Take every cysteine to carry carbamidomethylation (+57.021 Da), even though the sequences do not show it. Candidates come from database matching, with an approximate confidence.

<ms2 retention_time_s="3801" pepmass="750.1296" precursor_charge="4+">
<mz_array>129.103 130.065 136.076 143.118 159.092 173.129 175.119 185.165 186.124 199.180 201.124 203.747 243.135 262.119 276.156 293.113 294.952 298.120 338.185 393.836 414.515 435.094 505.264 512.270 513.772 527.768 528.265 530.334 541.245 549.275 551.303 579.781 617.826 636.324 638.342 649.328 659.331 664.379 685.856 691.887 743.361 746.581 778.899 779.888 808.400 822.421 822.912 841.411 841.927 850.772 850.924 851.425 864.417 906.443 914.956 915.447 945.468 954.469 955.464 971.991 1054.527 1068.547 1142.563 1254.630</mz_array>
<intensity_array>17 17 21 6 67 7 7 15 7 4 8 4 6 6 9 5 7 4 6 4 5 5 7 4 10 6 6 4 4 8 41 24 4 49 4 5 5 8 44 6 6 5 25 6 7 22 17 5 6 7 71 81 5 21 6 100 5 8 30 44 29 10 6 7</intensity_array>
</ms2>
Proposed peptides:
#1 FNEIHSLNVLEGSWVLYELSN(deam)YRGR with an M+1 precursor (confidence 0.90)
Modifications: deamidation on N21
Formula: C136H202N36O41
Calculated mass: 2995.4828 Da
Intensity explained: 74%
Source protein: Gamma-crystallin D (CRYGD, P07320)
Identified fragments:
136.076: imm(Y)
159.092: imm(W)
173.129: internal-SL-CO
175.119: y1
201.124: internal-SL
243.135: internal-EI
262.119: b2
276.156: y4++
293.113: internal-YE
338.185: internal-IHS
505.264: internal-VLYE
527.768: b9++
551.303: y4
579.781: y9++
636.324: y10++
685.856: y11++
778.899: y12++
822.421: y13++
841.927: y14-H2O++
850.924: y14++
851.425: y14++ 13C
906.443: y15-H2O++
915.447: y15++
955.464: b8
971.991: y16++
1054.527: b9

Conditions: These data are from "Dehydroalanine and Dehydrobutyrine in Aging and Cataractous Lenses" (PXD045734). The sample derives from Homo sapiens. Conditions of this sample: material: lens fiber cells; extract: urea-insoluble fraction; lens region: outer nucleus. Proteins were digested with trypsin. The fragmentation method was HCD, and the measurements were made on Q Exactive.